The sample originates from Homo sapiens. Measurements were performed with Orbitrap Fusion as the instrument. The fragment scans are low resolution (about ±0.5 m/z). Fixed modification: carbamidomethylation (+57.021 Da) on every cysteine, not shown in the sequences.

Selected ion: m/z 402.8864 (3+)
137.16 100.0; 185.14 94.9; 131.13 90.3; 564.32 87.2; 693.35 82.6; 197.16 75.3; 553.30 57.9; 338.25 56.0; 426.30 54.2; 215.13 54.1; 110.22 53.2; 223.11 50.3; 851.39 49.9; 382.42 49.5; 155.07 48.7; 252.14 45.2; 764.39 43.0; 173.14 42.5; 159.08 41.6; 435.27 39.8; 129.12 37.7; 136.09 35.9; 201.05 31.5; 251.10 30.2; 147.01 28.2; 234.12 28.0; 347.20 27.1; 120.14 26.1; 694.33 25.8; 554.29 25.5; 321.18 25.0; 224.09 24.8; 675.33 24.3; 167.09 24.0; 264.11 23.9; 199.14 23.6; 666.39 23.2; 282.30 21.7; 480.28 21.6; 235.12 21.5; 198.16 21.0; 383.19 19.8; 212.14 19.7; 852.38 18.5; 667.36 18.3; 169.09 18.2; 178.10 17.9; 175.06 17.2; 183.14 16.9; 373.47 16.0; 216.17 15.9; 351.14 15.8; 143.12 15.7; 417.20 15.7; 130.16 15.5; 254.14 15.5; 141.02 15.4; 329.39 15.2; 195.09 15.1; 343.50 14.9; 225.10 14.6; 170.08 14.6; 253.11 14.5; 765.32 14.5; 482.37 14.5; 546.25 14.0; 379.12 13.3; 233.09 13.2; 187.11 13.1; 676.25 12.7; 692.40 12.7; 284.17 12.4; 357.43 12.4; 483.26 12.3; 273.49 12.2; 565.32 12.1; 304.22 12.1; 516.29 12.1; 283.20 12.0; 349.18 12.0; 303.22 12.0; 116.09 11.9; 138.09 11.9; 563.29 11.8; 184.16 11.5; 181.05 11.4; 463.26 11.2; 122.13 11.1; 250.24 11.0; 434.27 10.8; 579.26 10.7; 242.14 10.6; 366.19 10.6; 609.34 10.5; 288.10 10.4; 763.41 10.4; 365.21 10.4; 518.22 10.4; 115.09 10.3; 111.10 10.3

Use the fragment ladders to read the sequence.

Precursor (3+) at m/z 402.8864: neutral mass 1205.637 Da.

y ladder as read from the C-terminus, with water plus a proton (19.018) as the base:
y? 185.14: +166.12 = an unresolved gap
y? 321.18: +136.04 = an unresolved gap
y? 435.27: +114.09 = N
y? 564.32: +129.05 = E
y? 693.35: +129.03 = E
y? 764.39: +71.04 = A
y? 851.39: +87.00 = S
The last y ion falls 355.25 short of MH+, which corresponds to an unresolved gap

That gives (355.25 Da)SAEEN(136.04 Da)(166.12 Da); these steps do not settle the rest.

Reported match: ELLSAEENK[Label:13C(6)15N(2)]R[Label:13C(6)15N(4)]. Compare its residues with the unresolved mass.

355.25 Da is ELL, whose residues add up to 355.211.
136.04 Da is K[Label:13C(6)15N(2)], whose residues add up to 136.109.
166.12 Da is R[Label:13C(6)15N(4)], whose residues add up to 166.109.
Its calculated mass is 1205.637 Da, and the precursor gives 1205.637.

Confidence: 0.99
Peaks accounted for: 185.14 y1, 564.32 y4, 693.35 y5, 338.25 b3-H2O or y5-H2O++, 426.30 y7++, 215.13 a2, 851.39 y7, 764.39 y6, 435.27 y3, 347.20 y5++, 694.33 y5 isotope, 321.18 y2, 167.09 y1-H2O, 852.38 y7 isotope, 765.32 y6 isotope, 565.32 y4 isotope, 304.22 y2-NH3, 303.22 y2-H2O